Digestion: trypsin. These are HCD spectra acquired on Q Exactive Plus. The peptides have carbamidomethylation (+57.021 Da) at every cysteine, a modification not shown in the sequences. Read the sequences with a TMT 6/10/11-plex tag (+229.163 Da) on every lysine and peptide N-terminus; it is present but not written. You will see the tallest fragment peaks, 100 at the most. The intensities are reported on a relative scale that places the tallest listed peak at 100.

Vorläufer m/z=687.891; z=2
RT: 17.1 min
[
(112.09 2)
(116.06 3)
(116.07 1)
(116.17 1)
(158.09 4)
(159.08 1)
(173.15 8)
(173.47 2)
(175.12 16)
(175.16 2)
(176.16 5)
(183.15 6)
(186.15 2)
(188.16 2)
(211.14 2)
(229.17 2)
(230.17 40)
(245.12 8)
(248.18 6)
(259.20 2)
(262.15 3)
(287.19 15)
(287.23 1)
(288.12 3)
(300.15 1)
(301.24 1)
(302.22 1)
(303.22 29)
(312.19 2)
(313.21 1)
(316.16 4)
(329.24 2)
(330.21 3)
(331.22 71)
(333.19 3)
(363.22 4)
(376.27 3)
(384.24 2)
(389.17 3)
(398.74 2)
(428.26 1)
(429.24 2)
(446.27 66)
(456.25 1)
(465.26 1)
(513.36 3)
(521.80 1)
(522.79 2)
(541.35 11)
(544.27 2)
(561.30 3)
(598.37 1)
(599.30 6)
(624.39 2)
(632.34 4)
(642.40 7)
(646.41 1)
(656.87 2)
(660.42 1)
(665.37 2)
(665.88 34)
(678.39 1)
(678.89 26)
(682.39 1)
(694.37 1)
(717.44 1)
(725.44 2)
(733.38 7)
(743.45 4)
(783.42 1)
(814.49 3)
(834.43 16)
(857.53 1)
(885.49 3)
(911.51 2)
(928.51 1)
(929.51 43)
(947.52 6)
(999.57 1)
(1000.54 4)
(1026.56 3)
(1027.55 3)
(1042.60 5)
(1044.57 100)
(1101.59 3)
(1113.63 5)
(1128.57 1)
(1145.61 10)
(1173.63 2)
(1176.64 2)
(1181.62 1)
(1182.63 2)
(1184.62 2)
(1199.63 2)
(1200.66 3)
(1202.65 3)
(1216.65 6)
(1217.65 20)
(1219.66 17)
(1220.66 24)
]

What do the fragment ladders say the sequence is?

The 2+ precursor at m/z 687.891 corresponds to a neutral mass of 1373.767 Da.

y ladder, starting at 19.018 for water plus a proton, read from the C-terminus:
y1 175.12: +156.10 = R
y2 262.15: +87.03 = S
y3 333.19: +71.04 = A
y4 446.27: +113.08 = L/I
y5 561.30: +115.03 = D
y6 632.34: +71.04 = A
y7 733.38: +101.04 = T
y8 834.43: +101.05 = T
y9 947.52: +113.09 = L/I
y10 1044.57: +97.05 = P
Spacing between the final y ion and MH+: 330.20 = T with the terminal +229.16

The b ions, taken from the N-terminus, build up from a proton (1.007):
b1 331.22: +330.21 = T with the terminal +229.16
b3 541.35: +210.13 = a gap consistent with L/I + P
b4 642.40: +101.05 = T
b5 743.45: +101.05 = T
b6 814.49: +71.04 = A
b7 929.51: +115.02 = D
b8 1042.60: +113.09 = L/I
b9 1113.63: +71.03 = A
b10 1200.66: +87.03 = S
What remains between the final b ion and the whole peptide (MH+, less water)? 156.10 = R

Match = TPITTADLASR, mass (calc.) = 1373.772 Da. The masses do not tell L from I, so that choice is not read from the ladders.

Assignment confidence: confident
Peaks accounted for:
1044.57	y10
331.22	b1
446.27	y4
929.51	b7
230.17	whole tag
303.22	a1
678.89	parent-18(2+)
834.43	y8
175.12	y1
541.35	b3
245.12	y2-17
642.40	b4
733.38	y7
599.30	int(PITTAD)
183.15	int(PI-28)
947.52	y9
1042.60	b8
1113.63	b9
632.34	y6
743.45	b5
158.09	y1-17
316.16	y3-17
1027.55	y10-18 iso1
1026.56	y10-18
1200.66	b10
389.17	int(TTAD)
814.49	b6
333.19	y3
513.36	a3
561.30	y5
288.12	int(TAD)
262.15	y2
211.14	int(PI)
312.19	int(PIT)
544.27	y5-17
911.51	b7-18
429.24	y4-17
522.79	y10(2+)
112.09	immonium R-17
725.44	b5-18
624.39	b4-18
428.26	y4-18
465.26	y9-18(2+)
159.08	int(AS)
300.15	int(ADL)